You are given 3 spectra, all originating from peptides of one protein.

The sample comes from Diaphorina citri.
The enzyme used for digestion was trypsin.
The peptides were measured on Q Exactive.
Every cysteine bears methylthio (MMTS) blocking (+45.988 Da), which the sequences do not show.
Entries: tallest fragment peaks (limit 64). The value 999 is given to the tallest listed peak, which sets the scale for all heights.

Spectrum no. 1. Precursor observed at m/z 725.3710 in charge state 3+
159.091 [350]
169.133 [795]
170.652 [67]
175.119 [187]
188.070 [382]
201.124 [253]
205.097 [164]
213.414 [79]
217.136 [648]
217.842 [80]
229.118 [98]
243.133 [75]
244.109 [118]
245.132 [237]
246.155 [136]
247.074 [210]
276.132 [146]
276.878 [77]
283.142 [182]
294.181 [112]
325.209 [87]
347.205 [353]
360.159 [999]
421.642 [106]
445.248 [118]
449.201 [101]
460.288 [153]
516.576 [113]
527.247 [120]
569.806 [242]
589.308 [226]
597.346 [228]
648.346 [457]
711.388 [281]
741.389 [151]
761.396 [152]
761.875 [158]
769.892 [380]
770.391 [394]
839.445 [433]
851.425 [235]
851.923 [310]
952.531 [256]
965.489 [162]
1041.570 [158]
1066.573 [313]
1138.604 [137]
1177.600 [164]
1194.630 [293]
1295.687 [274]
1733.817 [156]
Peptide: LMDLYGWTQNIQNHITAR, 0.90
Peak assignments:
* 360.159 = b3
* 217.136 = a2
* 648.346 = y11^2
* 839.445 = y7
* 770.391 = y13^2 isotope
* 769.892 = y13^2
* 347.205 = y3
* 159.091 = imm. W
* 1066.573 = y9
* 851.923 = y14^2 isotope
* 1194.630 = y10
* 711.388 = y6
* 1295.687 = y11
* 952.531 = y8
* 201.124 = int(DL-CO)
* 245.132 = b2
* 851.425 = y14^2
* 597.346 = y5
* 589.308 = y10-NH3^2
* 247.074 = int(MD)
* 175.119 = y1
* 1177.600 = y10-NH3
* 965.489 = y16^2
* 460.288 = y4
* 741.389 = y12^2
* 246.155 = y2
* 244.109 = int(GW)
* 449.201 = int(DLYG)
* 229.118 = int(DL)

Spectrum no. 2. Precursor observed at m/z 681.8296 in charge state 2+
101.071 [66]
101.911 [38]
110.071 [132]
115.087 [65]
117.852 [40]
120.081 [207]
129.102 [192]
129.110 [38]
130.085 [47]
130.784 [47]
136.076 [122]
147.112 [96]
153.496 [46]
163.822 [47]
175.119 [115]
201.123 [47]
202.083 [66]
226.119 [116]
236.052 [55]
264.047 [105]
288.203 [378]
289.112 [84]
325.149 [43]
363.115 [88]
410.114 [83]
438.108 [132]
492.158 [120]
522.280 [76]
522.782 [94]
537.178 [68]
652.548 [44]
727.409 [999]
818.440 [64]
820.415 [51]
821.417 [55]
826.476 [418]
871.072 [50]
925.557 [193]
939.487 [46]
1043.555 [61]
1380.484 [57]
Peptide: SSNCVVPINDIR, 0.99
Peak assignments:
* 727.409 = y6
* 826.476 = y7
* 288.203 = y2
* 438.108 = b4
* 175.119 = y1
* 264.047 = int(NC)
* 363.115 = int(NCV)
* 289.112 = b3
* 410.114 = a4
* 537.178 = b5
* 202.083 = int(SN)
* 236.052 = int(NC-CO)

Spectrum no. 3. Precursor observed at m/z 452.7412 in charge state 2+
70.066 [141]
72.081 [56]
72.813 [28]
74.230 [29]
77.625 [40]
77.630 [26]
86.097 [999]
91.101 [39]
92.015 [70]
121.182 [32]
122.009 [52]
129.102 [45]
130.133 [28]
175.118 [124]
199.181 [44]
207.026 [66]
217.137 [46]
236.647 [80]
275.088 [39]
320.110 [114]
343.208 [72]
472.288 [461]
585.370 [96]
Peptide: CGLLPLSR, 0.99
Peak assignments:
* 86.097 = imm. L/I
* 472.288 = y4
* 70.066 = imm. P
* 175.118 = y1
* 320.110 = b3
* 585.370 = y5
* 236.647 = y4^2
* 207.026 = b2
* 122.009 = a1

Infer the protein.
Protein hu-li tai shao (LOC103507470, A0A3Q0IUT6).

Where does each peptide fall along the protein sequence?
SSNCVVPINDIR (67-78), LMDLYGWTQNIQNHITAR (102-119), CGLLPLSR (200-207).

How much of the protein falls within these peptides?
The protein has 571 residues and they cover 38 of them (7%).